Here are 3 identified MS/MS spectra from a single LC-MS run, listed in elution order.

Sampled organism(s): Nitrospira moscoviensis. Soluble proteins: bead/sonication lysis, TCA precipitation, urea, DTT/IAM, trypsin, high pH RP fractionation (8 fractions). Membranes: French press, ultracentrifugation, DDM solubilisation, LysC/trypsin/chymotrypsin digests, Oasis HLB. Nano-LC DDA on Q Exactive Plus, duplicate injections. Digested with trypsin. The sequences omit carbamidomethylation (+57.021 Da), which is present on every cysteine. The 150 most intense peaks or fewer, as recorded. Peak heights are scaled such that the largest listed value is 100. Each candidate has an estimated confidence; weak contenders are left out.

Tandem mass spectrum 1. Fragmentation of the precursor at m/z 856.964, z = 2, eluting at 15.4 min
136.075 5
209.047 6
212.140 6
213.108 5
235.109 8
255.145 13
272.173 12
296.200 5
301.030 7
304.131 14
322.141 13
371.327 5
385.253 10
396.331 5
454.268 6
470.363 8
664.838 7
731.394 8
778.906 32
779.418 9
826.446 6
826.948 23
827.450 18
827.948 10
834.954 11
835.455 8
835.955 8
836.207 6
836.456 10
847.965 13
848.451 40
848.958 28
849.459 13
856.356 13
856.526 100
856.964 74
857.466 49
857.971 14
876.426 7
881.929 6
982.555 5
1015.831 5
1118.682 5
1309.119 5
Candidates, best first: {"AYSVPGRPENTRLPR": "very likely"}
Peak assignments: 136.075 Y immonium, 235.109 b2, 255.145 y2-NH3, 272.173 y2, 304.131 b3-H2O, 322.141 b3, 385.253 y3, 664.838 b12²⁺, 731.394 b7, 847.965 parent-H2O²⁺, 848.451 parent-NH3²⁺, 848.958 parent-NH3²⁺ M+1, 849.459 parent-NH3²⁺ M+2, 856.964 parent²⁺, 857.466 parent²⁺ M+1, 857.971 parent²⁺ M+2, 982.555 y8

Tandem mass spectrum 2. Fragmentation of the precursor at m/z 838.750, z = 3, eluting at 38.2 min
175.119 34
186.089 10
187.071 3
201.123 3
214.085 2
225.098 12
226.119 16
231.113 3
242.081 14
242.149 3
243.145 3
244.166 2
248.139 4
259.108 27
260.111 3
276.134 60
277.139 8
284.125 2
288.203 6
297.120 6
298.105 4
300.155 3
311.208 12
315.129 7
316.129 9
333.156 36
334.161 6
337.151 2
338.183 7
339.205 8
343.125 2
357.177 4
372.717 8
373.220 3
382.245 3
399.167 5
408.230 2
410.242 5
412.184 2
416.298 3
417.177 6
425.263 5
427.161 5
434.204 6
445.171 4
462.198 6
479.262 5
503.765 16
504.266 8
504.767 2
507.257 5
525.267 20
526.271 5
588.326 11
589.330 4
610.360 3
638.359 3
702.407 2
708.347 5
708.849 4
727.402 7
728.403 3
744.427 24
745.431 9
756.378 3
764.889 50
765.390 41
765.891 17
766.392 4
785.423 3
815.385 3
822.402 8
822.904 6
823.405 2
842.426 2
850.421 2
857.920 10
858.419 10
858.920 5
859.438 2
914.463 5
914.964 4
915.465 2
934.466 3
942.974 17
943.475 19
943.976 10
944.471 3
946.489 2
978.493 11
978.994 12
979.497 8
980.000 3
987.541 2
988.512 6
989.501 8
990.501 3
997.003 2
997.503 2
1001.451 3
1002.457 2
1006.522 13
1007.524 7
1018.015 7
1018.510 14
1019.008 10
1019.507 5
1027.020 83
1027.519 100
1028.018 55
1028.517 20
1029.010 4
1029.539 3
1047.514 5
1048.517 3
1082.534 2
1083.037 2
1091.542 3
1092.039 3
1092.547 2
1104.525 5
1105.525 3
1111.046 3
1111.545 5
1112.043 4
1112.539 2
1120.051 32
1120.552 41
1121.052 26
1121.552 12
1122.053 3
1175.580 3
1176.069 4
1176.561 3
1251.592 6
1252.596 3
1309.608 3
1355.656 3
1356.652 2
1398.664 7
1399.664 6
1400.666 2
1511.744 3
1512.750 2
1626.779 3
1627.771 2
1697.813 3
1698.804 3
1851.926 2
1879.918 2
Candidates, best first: {"FQGEPAGLADIFFDFDRYHIR": "near certain"}
Peak assignments: 175.119 y1, 186.089 internal QG, 187.071 internal GE, 226.119 internal PAG, 242.149 internal AGL, 248.139 a2, 259.108 b2-NH3, 260.111 b2-NH3 M+1, 276.134 b2, 277.139 b2 M+1, 284.125 internal GEP, 288.203 y2, 297.120 internal QGE-H2O, 300.155 internal LAD, 315.129 internal QGE, 316.129 b3-NH3, 333.156 b3, 334.161 b3 M+1, 339.205 internal PAGL, 357.177 internal GLAD, 372.717 y5²⁺, 373.220 y5²⁺ M+1, 408.230 internal IFF, 410.242 internal PAGLA, 412.184 internal QGEP, 425.263 y3, 434.204 a4, 445.171 b4-NH3, 462.198 b4, 503.765 y7²⁺, 504.266 y7²⁺ M+1, 504.767 y7²⁺ M+2, 525.267 internal PAGLAD, 526.271 internal PAGLAD M+1, 588.326 y4, 589.330 y4 M+1, 708.347 y10²⁺, 708.849 y10²⁺ M+1, 727.402 y5-NH3, 728.403 y5-NH3 M+1, 744.427 y5, 745.431 y5 M+1, 756.378 y11-NH3²⁺, 764.889 y11²⁺, 765.390 y11²⁺ M+1, 765.891 y11²⁺ M+2, 766.392 y11²⁺ M+3, 822.402 y12²⁺, 822.904 y12²⁺ M+1, 823.405 y12²⁺ M+2, 842.426 y6-NH3, 857.920 y13²⁺, 858.419 y13²⁺ M+1, 858.920 y13²⁺ M+2, 914.463 y14²⁺, 914.964 y14²⁺ M+1, 915.465 y14²⁺ M+2, 934.466 y15-NH3²⁺, 942.974 y15²⁺, 943.475 y15²⁺ M+1, 943.976 y15²⁺ M+2, 944.471 y15²⁺ M+3, 978.493 y16²⁺, 978.994 y16²⁺ M+1, 979.497 y16²⁺ M+2, 980.000 y16²⁺ M+3, 988.512 y7-H2O, 989.501 y7-NH3, 990.501 y7-NH3 M+1, 1006.522 y7, 1007.524 y7 M+1, 1018.015 y17-H2O²⁺, 1018.510 y17-NH3²⁺, 1019.008 y17-NH3²⁺ M+1, 1019.507 y17-NH3²⁺ M+2, 1027.020 y17²⁺, 1027.519 y17²⁺ M+1, 1028.018 y17²⁺ M+2, 1028.517 y17²⁺ M+3, 1091.542 y18²⁺, 1092.039 y18²⁺ M+1, 1092.547 y18²⁺ M+2, 1104.525 y8-NH3, 1105.525 y8-NH3 M+1, 1111.046 y19-H2O²⁺, 1111.545 y19-NH3²⁺, 1112.043 y19-NH3²⁺ M+1, 1112.539 y19-NH3²⁺ M+2, 1120.051 y19²⁺, 1120.552 y19²⁺ M+1, 1121.052 y19²⁺ M+2, 1121.552 y19²⁺ M+3, 1251.592 y9-NH3, 1252.596 y9-NH3 M+1, 1398.664 y10-NH3, 1399.664 y10-NH3 M+1, 1400.666 y10-NH3 M+2, 1511.744 y11-NH3, 1512.750 y11-NH3 M+1, 1626.779 y12-NH3, 1627.771 y12-NH3 M+1, 1697.813 y13-NH3, 1698.804 y13-NH3 M+1

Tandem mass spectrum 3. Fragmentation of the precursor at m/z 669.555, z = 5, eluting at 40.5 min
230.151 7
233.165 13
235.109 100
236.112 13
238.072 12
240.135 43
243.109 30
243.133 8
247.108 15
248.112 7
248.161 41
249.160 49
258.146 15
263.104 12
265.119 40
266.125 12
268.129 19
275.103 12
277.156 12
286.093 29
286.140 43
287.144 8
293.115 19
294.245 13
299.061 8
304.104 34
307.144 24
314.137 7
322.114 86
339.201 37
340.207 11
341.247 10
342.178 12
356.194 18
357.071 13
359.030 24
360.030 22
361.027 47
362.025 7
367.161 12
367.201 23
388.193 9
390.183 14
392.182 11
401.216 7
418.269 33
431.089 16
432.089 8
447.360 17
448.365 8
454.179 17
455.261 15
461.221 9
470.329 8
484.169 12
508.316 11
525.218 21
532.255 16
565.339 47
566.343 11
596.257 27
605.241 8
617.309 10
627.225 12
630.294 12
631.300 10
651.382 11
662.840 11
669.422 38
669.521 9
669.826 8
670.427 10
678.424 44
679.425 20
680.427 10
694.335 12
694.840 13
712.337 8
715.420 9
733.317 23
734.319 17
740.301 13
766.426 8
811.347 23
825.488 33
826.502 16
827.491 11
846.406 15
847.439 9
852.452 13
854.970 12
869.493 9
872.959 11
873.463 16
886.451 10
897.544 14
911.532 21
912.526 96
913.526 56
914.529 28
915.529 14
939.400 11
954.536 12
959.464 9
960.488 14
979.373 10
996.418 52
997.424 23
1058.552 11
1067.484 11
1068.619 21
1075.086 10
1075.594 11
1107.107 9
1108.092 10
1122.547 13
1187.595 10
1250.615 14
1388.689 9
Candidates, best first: {"EGVVEYLNQVLKAELTAVHQYLLHAAM(+15.99)CK": "very likely"}
Peak assignments: 258.146 a3, 268.129 b3-H2O, 286.140 b3, 287.144 b3 M+1, 307.144 y2, 367.161 y6²⁺, 367.201 b4-H2O, 390.183 y3-CH4SO, 454.179 y3, 461.221 y4-CH4SO, 525.218 y4, 532.255 y5-CH4SO, 596.257 y5, 694.335 y11²⁺, 694.840 y11²⁺ M+1, 733.317 y6, 734.319 y6 M+1, 846.406 y7, 886.451 y15²⁺, 1058.552 y9-CH4SO, 1122.547 y9, 1250.615 y10